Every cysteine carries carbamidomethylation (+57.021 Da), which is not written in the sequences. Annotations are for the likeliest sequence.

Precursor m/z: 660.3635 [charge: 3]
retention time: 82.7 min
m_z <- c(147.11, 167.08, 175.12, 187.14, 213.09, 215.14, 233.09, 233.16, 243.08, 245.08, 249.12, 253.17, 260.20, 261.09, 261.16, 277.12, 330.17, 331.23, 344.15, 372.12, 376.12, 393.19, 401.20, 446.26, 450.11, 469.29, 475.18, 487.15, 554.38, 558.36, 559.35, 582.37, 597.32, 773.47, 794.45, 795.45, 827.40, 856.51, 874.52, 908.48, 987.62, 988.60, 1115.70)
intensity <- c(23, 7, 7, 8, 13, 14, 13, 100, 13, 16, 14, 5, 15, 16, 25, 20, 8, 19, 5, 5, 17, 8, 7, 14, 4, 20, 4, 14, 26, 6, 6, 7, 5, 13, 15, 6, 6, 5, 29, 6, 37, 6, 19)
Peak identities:
| m/z | ion |
|---|---|
| 147.11 | y1 +K |
| 260.20 | y2 +L |
| 331.23 | y3 +A |
| 446.26 | y4 +D |
| 559.35 | y5 +L |
| 773.47 | y7 +IT |
| 874.52 | y8 +T |
| 987.62 | y9 +L |
| 1115.70 | y10 +K |
| 558.36 | y10^2 |
| 795.45 | y14^2 |
| 261.16 | b2 +LF |
| 856.51 | y8-H2O |
| 908.48 | b16-NH3^2 |
| 233.16 | a2 |
| 187.14 | int LT-CO |
| 215.14 | int LT |
| 233.09 | int EM-CO |
| 243.08 | int EM-H2O |
| 245.08 | int ED |
| 249.12 | int FE-CO |
| 261.09 | int EM |
| 277.12 | int FE |
| 330.17 | int TLD |
| 344.15 | int EDV |
| 376.12 | int MED |
| 401.20 | int TLDA |
| 475.18 | int MEDV |
Proposed peptide: LFEMEDVKLTITLDALK
Confidence: 99%
Mods: none; Formula: C90H151N19O28S; Error: -0.5 ppm; Explained intensity: 76%; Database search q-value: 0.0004; Protein: ATP-dependent Clp protease ATP-binding subunit ClpX (clpX, N0B361); Measured neutral mass: 1978.069 Da; Order not fixed by the main ion series: L1-F2, M4-V7, I11-T12

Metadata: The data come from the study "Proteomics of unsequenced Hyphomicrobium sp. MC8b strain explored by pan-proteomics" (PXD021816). The sample analysed here came from Hyphomicrobium sp. MC8b. Sample conditions: strain: MC8b; material: cells; medium: mineral minimal medium; time: exponential phase; genome: PRJEB40967. Digestion was done with trypsin. Tandem mass spectra were obtained on Q Exactive HF.